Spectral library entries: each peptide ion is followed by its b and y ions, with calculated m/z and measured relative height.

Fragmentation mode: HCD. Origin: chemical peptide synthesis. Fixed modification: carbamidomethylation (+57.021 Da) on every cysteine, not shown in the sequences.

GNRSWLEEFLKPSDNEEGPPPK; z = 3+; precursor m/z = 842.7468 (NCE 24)
> peak 843.411 / 999 "b7"
> peak 1166.532 / 76 "y11"
> peak 1232.606 / 41 "b10"
> peak 583.770 / 20 "y11 2+"
> peak 1119.522 / 17 "b9"
> peak 647.817 / 13 "y12 2+"
> peak 560.265 / 11 "b9 2+"
> peak 972.453 / 11 "b8"
> peak 341.218 / 8 "y3"
> peak 1360.701 / 8 "b11"
> peak 495.293 / 8 "y5"
> peak 438.271 / 7 "y4"
> peak 680.854 / 7 "b11 2+"
> peak 867.421 / 6 "y8"
> peak 777.894 / 6 "y14 2+"
> peak 1294.627 / 6 "y12"
> peak 616.807 / 6 "b10 2+"
> peak 1069.480 / 6 "y10"
> peak 830.410 / 5 "b14 2+"
> peak 486.730 / 5 "b8 2+"
> peak 714.368 / 4 "b6"

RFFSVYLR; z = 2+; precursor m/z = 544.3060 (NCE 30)
> peak 175.119 / 999 "y1"
> peak 931.504 / 617 "y7"
> peak 800.409 / 607 "b6"
> peak 913.493 / 579 "b7"
> peak 637.346 / 526 "b5"
> peak 784.435 / 340 "y6"
> peak 538.277 / 67 "b4"
> peak 550.335 / 30 "y4"
> peak 451.266 / 28 "y3"
> peak 304.177 / 28 "b2"
> peak 288.203 / 20 "y2"

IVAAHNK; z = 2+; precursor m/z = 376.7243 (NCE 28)
> peak 540.289 / 999 "y5"
> peak 639.357 / 344 "y6"
> peak 213.160 / 233 "b2"
> peak 398.215 / 142 "y3"
> peak 261.156 / 98 "y2"
> peak 469.252 / 97 "y4"
> peak 320.182 / 75 "y6 2+"
> peak 147.113 / 42 "y1"
> peak 270.648 / 17 "y5 2+"
> peak 284.197 / 16 "b3"